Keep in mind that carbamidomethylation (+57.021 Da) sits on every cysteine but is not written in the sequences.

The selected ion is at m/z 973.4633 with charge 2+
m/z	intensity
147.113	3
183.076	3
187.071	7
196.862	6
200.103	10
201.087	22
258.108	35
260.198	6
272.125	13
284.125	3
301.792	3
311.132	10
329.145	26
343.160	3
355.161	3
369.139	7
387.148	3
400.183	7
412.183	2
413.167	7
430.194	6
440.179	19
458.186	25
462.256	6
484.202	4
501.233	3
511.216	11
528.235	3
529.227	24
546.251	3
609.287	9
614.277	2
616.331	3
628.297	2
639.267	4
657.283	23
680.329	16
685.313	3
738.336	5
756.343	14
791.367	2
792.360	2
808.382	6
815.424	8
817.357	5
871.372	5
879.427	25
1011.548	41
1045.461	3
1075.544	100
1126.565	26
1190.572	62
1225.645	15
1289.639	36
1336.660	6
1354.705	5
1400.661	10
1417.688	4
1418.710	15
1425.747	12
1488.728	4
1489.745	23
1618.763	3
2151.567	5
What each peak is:
y1 +K	147.113
y2 +I	260.198
y4 +SD	462.256
y5 +M[Oxidation]	609.287
y6 +A	680.329
y7 +Q	808.382
y8 +A	879.427
y10 +PV	1075.544
y11 +D	1190.572
y12 +V	1289.639
y13 +Q	1417.688
y14 +A	1488.728
b3 +AGE	258.108
b4 +A	329.145
b5 +E	458.186
b6 +A	529.227
b7 +Q	657.283
b8 +V	756.343
b9 +D	871.372
y6-CH4SO	616.331
y7-NH3	791.367
y8-CH4SO	815.424
y10-CH4SO	1011.548
y11-CH4SO	1126.565
y12-CH4SO	1225.645
y13-NH3	1400.661
b4-H2O	311.132
b5-H2O	440.179
b6-H2O	511.216
b7-H2O	639.267
b8-H2O	738.336
a5	430.194
a6	501.233
EA-H2O internal	183.076
GE internal	187.071
AQ internal	200.103
EA internal	201.087
AEA internal	272.125
QVD internal	343.160
GEAE internal	387.148
AEAQ internal	400.183
Leading candidate: AGEAEAQVDPVAQAM[Oxidation]SDIK
Probability: 0.99
Modified residues: oxidation on M15
Formula: C80H132N22O32S
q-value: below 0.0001
Order not shown by the fragments: A1-E3, P10-V11, S16-D17

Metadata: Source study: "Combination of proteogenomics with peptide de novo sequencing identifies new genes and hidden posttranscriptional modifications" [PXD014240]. The sample under study is from Sordaria macrospora. Sample conditions: strain: R19027 (wild type); genotype: wild type; genome: PRJNA391581; material: mycelium; time: 7 days; medium: BMM liquid medium; method: trypsin digestion, pH 8. Proteins were digested with trypsin.